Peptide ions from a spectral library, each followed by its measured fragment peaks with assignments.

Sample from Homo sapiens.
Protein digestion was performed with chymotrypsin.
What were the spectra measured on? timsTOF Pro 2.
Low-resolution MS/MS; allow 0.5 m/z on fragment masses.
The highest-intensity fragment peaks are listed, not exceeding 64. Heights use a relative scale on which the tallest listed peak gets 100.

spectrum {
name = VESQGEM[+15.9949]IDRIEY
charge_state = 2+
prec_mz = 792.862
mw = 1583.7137
ProductMz & Relative intensity [%] & Ion \\
311.16 & 24.4 & y2 \\
319.14 & 12.0 &  \\
345.17 & 10.2 &  \\
354.21 & 17.3 &  \\
380.21 & 50.7 &  \\
476.29 & 11.3 &  \\
491.24 & 11.2 &  \\
508.27 & 20.9 &  \\
511.70 & 11.3 &  \\
532.31 & 11.0 &  \\
552.31 & 12.6 &  \\
574.23 & 10.1 &  \\
578.70 & 11.7 &  \\
580.33 & 23.4 & y4 \\
588.30 & 25.7 &  \\
588.79 & 10.9 &  \\
590.22 & 13.7 &  \\
604.22 & 11.3 &  \\
620.31 & 15.2 &  \\
623.82 & 18.9 &  \\
637.82 & 21.7 &  \\
638.29 & 18.5 &  \\
638.33 & 16.1 &  \\
638.83 & 12.2 &  \\
643.32 & 10.4 &  \\
665.77 & 17.0 &  \\
678.83 & 57.1 & y11++ \\
679.32 & 28.7 &  \\
679.83 & 11.2 &  \\
682.09 & 13.4 &  \\
684.82 & 21.6 &  \\
688.85 & 11.7 &  \\
693.34 & 23.4 &  \\
695.35 & 31.0 & y5 \\
702.34 & 71.6 & b12++ \\
702.36 & 10.5 &  \\
702.84 & 66.3 &  \\
703.35 & 16.1 &  \\
703.84 & 10.4 &  \\
733.36 & 72.2 &  \\
734.37 & 16.0 &  \\
742.91 & 10.7 &  \\
743.34 & 20.4 & y12++ \\
744.34 & 14.4 &  \\
751.87 & 11.4 &  \\
755.42 & 30.7 &  \\
760.87 & 34.2 &  \\
761.37 & 22.2 &  \\
778.75 & 10.5 &  \\
783.87 & 44.0 & prec-H2O++ \\
784.37 & 41.2 &  \\
784.88 & 26.8 &  \\
785.42 & 13.7 &  \\
808.43 & 17.2 & y6 \\
810.44 & 10.6 &  \\
843.15 & 11.4 &  \\
854.48 & 100.0 &  \\
855.49 & 17.0 &  \\
932.81 & 11.1 &  \\
935.95 & 10.7 &  \\
1141.49 & 19.8 & y9 \\
1142.51 & 14.2 & y9 iso1 \\
1207.62 & 29.0 &  \\
1275.58 & 11.3 &  \\
}
Probability correct: 99%

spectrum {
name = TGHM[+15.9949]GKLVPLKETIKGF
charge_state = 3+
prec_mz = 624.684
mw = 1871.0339
ProductMz & Relative intensity [%] & Ion \\
296.17 & 14.0 & b3 \\
351.23 & 12.4 & y3 \\
362.22 & 13.6 &  \\
371.22 & 25.1 & b7++ \\
398.30 & 11.8 &  \\
405.78 & 11.5 &  \\
406.76 & 37.9 &  \\
407.76 & 10.6 &  \\
419.74 & 14.7 &  \\
420.76 & 32.1 & b8++ \\
421.25 & 36.7 &  \\
426.76 & 10.6 &  \\
443.20 & 25.9 & b4 \\
462.57 & 12.8 &  \\
468.31 & 14.5 & y8++ \\
469.28 & 15.1 & b9++ \\
508.82 & 13.4 &  \\
513.32 & 11.5 &  \\
516.83 & 58.0 & y9++ \\
517.33 & 32.3 &  \\
538.73 & 11.2 &  \\
550.69 & 27.5 &  \\
551.01 & 16.6 &  \\
551.03 & 13.8 &  \\
566.35 & 17.1 &  \\
569.68 & 11.5 &  \\
570.02 & 25.8 &  \\
572.02 & 37.6 &  \\
572.03 & 11.9 &  \\
572.35 & 41.4 & y15+++ \\
572.69 & 22.0 &  \\
573.02 & 10.8 &  \\
576.36 & 11.2 &  \\
577.04 & 11.7 &  \\
590.87 & 13.1 &  \\
596.12 & 12.2 &  \\
597.36 & 10.6 &  \\
603.37 & 42.5 &  \\
603.71 & 100.0 &  \\
604.04 & 11.4 &  \\
604.37 & 12.9 &  \\
604.71 & 12.6 &  \\
606.80 & 12.7 &  \\
613.69 & 11.6 &  \\
628.31 & 10.6 & b6 \\
664.42 & 12.3 &  \\
676.39 & 11.0 & y6-H2O \\
678.85 & 10.9 &  \\
682.43 & 25.4 &  \\
694.39 & 34.6 & y6 \\
695.40 & 13.6 & y6 iso1 \\
729.45 & 11.5 &  \\
741.38 & 33.6 & b7 \\
743.96 & 10.7 &  \\
776.45 & 19.9 &  \\
777.46 & 26.0 &  \\
788.97 & 15.6 & y14++ \\
793.48 & 13.9 &  \\
803.91 & 11.2 &  \\
810.51 & 15.4 &  \\
822.48 & 37.7 & y7 \\
840.44 & 86.8 & b8 \\
841.45 & 19.9 & b8 iso1 \\
867.54 & 13.6 &  \\
}
Probability correct: 99%